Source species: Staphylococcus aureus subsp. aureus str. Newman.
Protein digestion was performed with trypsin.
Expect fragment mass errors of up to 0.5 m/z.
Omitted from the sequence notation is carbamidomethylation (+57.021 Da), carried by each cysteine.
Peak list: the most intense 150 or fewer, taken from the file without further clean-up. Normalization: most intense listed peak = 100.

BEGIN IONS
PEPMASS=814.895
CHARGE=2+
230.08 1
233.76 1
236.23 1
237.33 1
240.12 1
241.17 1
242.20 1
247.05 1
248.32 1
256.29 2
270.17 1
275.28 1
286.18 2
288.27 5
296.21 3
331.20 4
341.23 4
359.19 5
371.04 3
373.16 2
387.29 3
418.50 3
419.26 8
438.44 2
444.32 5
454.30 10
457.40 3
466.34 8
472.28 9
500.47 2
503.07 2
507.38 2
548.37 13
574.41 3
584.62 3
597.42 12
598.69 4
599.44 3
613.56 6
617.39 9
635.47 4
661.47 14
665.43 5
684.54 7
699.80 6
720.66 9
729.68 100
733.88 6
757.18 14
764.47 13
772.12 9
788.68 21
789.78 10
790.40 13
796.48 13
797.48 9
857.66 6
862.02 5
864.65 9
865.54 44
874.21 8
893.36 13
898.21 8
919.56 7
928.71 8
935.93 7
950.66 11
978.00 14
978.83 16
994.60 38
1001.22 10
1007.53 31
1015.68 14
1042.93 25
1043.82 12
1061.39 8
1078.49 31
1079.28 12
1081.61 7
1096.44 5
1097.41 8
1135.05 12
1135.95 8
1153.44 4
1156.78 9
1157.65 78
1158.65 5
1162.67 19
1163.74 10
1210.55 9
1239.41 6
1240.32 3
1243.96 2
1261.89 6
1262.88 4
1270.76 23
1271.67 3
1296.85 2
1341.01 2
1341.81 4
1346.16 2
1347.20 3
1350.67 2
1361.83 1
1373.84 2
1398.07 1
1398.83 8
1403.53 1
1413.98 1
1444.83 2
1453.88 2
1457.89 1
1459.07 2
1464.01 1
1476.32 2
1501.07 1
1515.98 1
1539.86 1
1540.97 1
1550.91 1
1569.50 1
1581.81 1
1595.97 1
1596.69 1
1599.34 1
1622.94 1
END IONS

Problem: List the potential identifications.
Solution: TEGAIYEGFLEYAR(+10.01)
ID confidence: 99%

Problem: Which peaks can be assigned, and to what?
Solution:
- 256.29: y(2)+
- 419.26: y(3)+
- 548.37: y(4)+
- 661.47: y(5)+
- 865.54: y(7)+
- 994.60: y(8)+
- 1157.65: y(9)+
- 1270.76: y(10)+
- 1341.81: y(11)+
- 1398.83: y(12)+
- 288.27: b(3)+
- 359.19: b(4)+
- 472.28: b(5)+
- 635.47: b(6)+
- 764.47: b(7)+
- 1081.61: b(10)+
- 1210.55: b(11)+
- 1444.83: b(13)+
- 341.23: b(4)-H2O+
- 454.30: b(5)-H2O+
- 617.39: b(6)-H2O+
- 331.20: a(4)+
- 444.32: a(5)+
- 1158.65: y(9)+ 13C
- 1271.67: y(10)+ 13C

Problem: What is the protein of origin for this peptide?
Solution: Carboxylesterase (NWMN_0748, A0A0H3K7L4), residues 122 to 135.

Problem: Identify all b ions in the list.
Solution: b3, b4, b5, b6, b7, b10, b11 and b13.

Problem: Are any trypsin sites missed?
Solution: None.